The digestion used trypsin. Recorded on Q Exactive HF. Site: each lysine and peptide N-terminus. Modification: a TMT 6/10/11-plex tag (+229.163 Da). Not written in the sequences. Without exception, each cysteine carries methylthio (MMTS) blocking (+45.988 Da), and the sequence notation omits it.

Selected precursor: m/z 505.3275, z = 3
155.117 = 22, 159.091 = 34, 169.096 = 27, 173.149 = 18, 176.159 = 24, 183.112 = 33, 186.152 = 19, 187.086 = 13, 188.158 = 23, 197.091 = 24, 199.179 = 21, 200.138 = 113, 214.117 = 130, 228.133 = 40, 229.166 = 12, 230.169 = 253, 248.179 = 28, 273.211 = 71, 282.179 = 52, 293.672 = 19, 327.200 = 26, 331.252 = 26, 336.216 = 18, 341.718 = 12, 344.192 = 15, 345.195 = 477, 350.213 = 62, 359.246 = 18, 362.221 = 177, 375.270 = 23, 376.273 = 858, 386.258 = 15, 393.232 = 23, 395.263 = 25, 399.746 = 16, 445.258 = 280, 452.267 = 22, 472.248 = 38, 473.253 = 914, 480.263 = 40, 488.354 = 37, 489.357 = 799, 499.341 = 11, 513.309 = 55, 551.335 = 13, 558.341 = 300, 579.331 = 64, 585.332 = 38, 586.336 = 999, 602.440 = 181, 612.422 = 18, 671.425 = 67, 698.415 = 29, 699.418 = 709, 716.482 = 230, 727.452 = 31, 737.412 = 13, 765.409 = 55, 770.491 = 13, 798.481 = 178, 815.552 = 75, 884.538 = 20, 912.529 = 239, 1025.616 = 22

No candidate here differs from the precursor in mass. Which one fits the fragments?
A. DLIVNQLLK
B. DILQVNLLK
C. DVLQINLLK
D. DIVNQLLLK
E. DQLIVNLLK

Candidate E. Matched b and y ions stand at 6 for A, 10 for B, 8 for C, 6 for D and 12 for E.

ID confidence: 0.99
What each peak is: b3 (586.336) | b2 (473.253) | y1 (376.273) | y2 (489.357) | b4 (699.418) | b1 (345.195) | a3 (558.341) | a2 (445.258) | cleaved tag (230.169) | b6 (912.529) | y4 (716.482) | y3 (602.440) | b5 (798.481) | internal-VN (214.117) | internal-NL-CO (200.138) | y5 (815.552) | a4 (671.425) | internal-NL (228.133) | internal-IVN (327.200) | b7 (1025.616) | a6 (884.538) | y1-NH3 (359.246) | a5 (770.491)